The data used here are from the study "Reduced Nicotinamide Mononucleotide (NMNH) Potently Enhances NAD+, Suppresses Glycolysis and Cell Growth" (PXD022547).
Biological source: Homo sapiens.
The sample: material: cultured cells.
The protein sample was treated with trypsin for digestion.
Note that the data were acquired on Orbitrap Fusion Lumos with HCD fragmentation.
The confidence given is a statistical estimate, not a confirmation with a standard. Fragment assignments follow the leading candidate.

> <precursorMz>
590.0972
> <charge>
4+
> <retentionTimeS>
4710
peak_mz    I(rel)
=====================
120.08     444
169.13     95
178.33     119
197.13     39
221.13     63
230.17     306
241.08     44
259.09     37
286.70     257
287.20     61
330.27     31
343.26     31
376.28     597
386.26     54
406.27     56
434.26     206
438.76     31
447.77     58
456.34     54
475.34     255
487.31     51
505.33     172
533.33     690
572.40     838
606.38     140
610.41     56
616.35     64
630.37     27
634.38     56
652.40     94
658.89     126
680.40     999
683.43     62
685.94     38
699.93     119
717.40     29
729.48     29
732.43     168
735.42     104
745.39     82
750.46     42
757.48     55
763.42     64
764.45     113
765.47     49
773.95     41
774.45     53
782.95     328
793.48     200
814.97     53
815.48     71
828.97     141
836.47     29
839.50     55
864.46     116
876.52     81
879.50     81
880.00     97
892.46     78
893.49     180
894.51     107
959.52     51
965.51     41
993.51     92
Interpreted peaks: 376.28: y(1) +K[TMT6plex], 475.34: y(2) +V, 572.40: y(3) +P, 286.70: y(3) 2+, 959.52: y(6) +EEE, 658.89: y(7) 2+ +K[TMT6plex], 732.43: y(8) 2+ +F, 782.95: y(9) 2+ +T, 839.50: y(10) 2+ +I, 434.26: b(2) +[TMT6plex]-GF, 533.33: b(3) +V, 680.40: b(4) +F, 793.48: b(5) +I, 699.93: b(8) 2+ +TFK[TMT6plex], 764.45: b(9) 2+ +E, 828.97: b(10) 2+ +E, 893.49: b(11) 2+ +E, 683.43: y(4)-H2O, 773.95: y(9)-H2O 2+, 774.45: y(9)-NH3 2+, 876.52: b(6)-H2O, 406.27: a(2), 505.33: a(3), 652.40: a(4), 169.13: int PV-CO, 197.13: int PV, 241.08: int EE-H2O, 259.09: int EE, 487.31: int K[TMT6plex]E, 606.38: int TFK[TMT6plex], 616.35: int K[TMT6plex]EE, 634.38: int FK[TMT6plex]E, 735.42: int TFK[TMT6plex]E, 745.39: int K[TMT6plex]EEE, 763.42: int FK[TMT6plex]EE, 120.08: imm F, 230.17: intact tag
Top candidate: [TMT6plex]-GFVFITFK[TMT6plex]EEEPVK[TMT6plex] (confidence 99%)
Calculated mass: 2356.3651 Da
Explained intensity: 82%
Bonds covered: 12 of 13
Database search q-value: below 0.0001
Protein: Heterogeneous nuclear ribonucleoprotein A/B (HNRNPAB, Q99729)
Location: 196-209
Organism: Homo sapiens
Order not fixed by the main ion series: G1-F2